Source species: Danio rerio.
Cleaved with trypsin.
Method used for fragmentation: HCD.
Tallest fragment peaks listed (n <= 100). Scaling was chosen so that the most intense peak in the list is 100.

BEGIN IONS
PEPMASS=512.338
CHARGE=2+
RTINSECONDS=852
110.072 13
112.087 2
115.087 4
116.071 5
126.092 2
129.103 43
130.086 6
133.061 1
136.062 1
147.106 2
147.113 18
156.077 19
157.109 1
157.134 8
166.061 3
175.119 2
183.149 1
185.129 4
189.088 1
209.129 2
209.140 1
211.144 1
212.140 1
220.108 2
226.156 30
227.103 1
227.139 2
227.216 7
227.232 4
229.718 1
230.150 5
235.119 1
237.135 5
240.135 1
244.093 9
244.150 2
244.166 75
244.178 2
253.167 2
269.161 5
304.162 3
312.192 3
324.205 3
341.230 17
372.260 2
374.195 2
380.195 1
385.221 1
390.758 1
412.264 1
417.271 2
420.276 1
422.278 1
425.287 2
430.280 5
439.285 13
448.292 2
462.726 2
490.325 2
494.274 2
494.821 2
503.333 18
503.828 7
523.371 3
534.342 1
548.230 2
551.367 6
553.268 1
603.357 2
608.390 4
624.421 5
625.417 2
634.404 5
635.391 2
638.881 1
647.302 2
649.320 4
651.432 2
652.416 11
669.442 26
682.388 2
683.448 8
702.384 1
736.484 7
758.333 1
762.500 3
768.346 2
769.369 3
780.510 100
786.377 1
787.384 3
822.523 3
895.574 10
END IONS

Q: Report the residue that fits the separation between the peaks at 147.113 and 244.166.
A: The gap is 97.053, which matches proline (P), residue mass 97.053.

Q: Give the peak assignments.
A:
* 112.087 = imm R-NH3
* 129.103 = y1-H2O
* 130.086 = y1-NH3
* 147.113 = y1
* 157.134 = a2
* 183.149 = int(PL-CO)
* 185.129 = b2
* 211.144 = int(PL)
* 212.140 = int(TK-H2O)
* 226.156 = y2-H2O
* 227.139 = y2-NH3
* 230.150 = int(TK)
* 244.166 = y2
* 312.192 = int(PLT)
* 324.205 = b3-NH3
* 341.230 = b3
* 372.260 = y3
* 390.758 = b7++
* 420.276 = y7++
* 430.280 = b8-H2O++
* 439.285 = b8++
* 503.333 = p-H2O++
* 503.828 = p-NH3++
* 523.371 = a5
* 534.342 = b5-NH3
* 551.367 = b5
* 624.421 = a6
* 634.404 = b6-H2O
* 635.391 = b6-NH3
* 652.416 = b6
* 683.448 = y6
* 762.500 = b7-H2O
* 780.510 = b7
* 822.523 = y7-NH3

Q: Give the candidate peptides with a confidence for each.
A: ALRPLTKPK - secure

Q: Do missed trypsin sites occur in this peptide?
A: Zero missed sites.

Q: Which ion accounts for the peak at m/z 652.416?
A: mz=652.416; ion=b6; description=the first 6 residues (ALRPLT), charge 1+

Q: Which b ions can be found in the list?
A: b2, b3, b5, b6, b7 and b8.